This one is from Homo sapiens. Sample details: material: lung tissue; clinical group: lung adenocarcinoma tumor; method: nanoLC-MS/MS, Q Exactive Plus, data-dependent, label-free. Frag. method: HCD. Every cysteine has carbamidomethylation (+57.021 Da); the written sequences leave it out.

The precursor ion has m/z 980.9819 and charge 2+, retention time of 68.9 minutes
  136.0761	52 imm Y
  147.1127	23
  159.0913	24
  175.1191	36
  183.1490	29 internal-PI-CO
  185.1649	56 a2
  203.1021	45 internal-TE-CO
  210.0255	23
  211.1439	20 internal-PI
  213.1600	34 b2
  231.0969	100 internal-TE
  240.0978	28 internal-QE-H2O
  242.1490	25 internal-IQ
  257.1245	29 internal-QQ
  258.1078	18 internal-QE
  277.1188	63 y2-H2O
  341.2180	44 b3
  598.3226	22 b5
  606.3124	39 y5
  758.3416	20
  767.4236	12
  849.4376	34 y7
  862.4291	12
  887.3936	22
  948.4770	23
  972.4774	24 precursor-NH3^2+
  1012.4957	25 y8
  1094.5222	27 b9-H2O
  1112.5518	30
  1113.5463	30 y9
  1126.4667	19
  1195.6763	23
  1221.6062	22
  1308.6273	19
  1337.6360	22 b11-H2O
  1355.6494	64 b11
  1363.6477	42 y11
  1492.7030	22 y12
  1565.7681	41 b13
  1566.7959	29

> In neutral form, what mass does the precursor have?
1959.949 Da = 2 × (m/z − 1.00728).

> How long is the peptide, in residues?
16 residues.

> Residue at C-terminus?
Phenylalanine, written F.

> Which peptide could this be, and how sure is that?
VIQQESYTYKDPITEF
Chance of being right: 0.99

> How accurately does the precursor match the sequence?
Error +1.4 ppm vs. calculated m/z 980.9806.

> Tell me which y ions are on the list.
y5, y7, y8, y9, y11 and y12.

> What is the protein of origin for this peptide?
Eukaryotic translation initiation factor 3 subunit E (EIF3E, P60228), residues 280 to 295.